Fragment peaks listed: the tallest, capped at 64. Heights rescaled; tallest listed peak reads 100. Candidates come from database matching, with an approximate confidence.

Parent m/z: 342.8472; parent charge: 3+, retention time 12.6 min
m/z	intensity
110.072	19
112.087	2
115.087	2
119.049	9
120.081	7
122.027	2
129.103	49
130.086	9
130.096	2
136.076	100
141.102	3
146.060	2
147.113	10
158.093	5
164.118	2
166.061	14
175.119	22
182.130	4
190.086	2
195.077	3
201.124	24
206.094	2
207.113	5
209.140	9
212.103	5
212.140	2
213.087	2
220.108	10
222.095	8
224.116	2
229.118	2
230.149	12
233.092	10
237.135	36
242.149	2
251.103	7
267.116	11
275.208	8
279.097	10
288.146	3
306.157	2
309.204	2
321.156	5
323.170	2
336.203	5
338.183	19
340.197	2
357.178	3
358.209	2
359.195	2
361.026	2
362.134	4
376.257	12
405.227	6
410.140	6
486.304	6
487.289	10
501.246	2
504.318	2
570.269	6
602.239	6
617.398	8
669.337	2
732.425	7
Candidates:
#1 MYDIQTKK | 0.99
Chemical formula: C45H75N11O14S | Calculated monoisotopic mass: 1025.5216 Da | Explained intensity: 43% | Cleavages seen: 6 of 7 | Residues whose order the peaks leave open: M1-Y2
Ion assignments: 129.103 (y1-H2O), 130.086 (y1-NH3), 136.076 (immonium Y), 147.113 (y1), 267.116 (a2), 275.208 (y2), 309.204 (y5^2), 357.178 (internal DIQ), 358.209 (y6-NH3^2), 376.257 (y3), 410.140 (b3), 486.304 (y4-H2O), 487.289 (y4-NH3), 504.318 (y4), 617.398 (y5), 732.425 (y6)

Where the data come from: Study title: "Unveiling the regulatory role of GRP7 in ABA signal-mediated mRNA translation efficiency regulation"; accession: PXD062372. Taxon: Arabidopsis thaliana. Recorded for this sample: material: seedlings, 3 days old; strain: Col-0; genotype: pACTIN2::FLAG-eL18y transgenic; extract: anti-FLAG immunoprecipitate; method: in-gel digest, nanoLC-MS/MS Q Exactive. For digestion, trypsin was used. For these spectra the fragmentation method was HCD.